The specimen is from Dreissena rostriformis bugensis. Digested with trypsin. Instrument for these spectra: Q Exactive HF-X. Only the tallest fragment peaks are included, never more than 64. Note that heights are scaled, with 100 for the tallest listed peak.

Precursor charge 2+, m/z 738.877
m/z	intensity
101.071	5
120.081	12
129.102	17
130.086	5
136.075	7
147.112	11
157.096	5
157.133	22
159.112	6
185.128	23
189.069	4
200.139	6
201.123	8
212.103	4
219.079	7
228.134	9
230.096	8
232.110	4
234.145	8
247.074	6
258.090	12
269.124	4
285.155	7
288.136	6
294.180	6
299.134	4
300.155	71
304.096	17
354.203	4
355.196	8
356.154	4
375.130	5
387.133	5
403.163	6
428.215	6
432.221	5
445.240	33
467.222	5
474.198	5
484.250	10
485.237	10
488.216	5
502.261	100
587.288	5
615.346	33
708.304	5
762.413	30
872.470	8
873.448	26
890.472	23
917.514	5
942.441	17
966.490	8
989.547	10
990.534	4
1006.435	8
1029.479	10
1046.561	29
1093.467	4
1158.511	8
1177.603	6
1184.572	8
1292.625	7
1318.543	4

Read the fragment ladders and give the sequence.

In neutral form, the 2+ precursor at m/z 738.877 has a mass of 1475.739 Da.

The y series is read from the C-terminus and starts from water plus a proton (19.018):
y1 147.112: +128.094 = K
y2 234.145: +87.033 = S
y4 445.240: +211.095 = a gap (could be N + P, in either order)
y5 502.261: +57.021 = G
y6 615.346: +113.085 = L/I
y7 762.413: +147.067 = F
y8 890.472: +128.059 = Q
y9 989.547: +99.075 = V
y10 1046.561: +57.014 = G
y11 1177.603: +131.042 = M
y12 1292.625: +115.022 = D
Mass difference, last y ion to MH+: 184.12 = a gap (could be A + L/I, in either order)

Take a proton (1.007) as the start and read the b series from the N-terminus:
b2 185.128: +184.121 = a gap (could be A + L/I, in either order)
b3 300.155: +115.027 = D
b5 488.216: +188.061 = a gap (could be G + M, or S + T, in either order)
b6 587.288: +99.072 = V

Putting the steps together: (184.121 Da)DMGVQFLG(211.095 Da)SK. This is not a full sequence. Read L as L or I.

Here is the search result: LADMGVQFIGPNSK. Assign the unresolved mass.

LA accounts for the 184.121 gap (calc. 184.121).
PN accounts for the 211.095 gap (calc. 211.096).
The whole peptide comes to 1475.744 Da, against 1475.739 measured.

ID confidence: confident, 99%
Fragment annotation:
* 502.261 = y5
* 300.155 = b3
* 445.240 = y4
* 615.346 = y6
* 762.413 = y7
* 1046.561 = y10
* 873.448 = y8-NH3
* 185.128 = b2
* 890.472 = y8
* 157.133 = a2
* 129.102 = y1-H2O
* 304.096 = internal DMG
* 120.081 = imm. F
* 147.112 = y1
* 485.237 = y5-NH3
* 989.547 = y9
* 484.250 = y5-H2O
* 228.134 = internal VQ
* 234.145 = y2
* 872.470 = y8-H2O
* 285.155 = internal GVQ
* 219.079 = internal DM-CO
* 1292.625 = y12
* 1177.603 = y11
* 288.136 = internal MGV
* 247.074 = internal DM
* 428.215 = y4-NH3
* 403.163 = internal DMGV
* 200.139 = internal VQ-CO
* 157.096 = internal GV
* 101.071 = imm. Q
* 488.216 = b5
* 587.288 = b6
* 432.221 = internal GVQF
* 375.130 = internal ADMG
* 130.086 = y1-NH3
* 269.124 = internal GPN
* 356.154 = internal GPNS
* 299.134 = internal PNS
* 189.069 = internal MG
* 212.103 = internal PN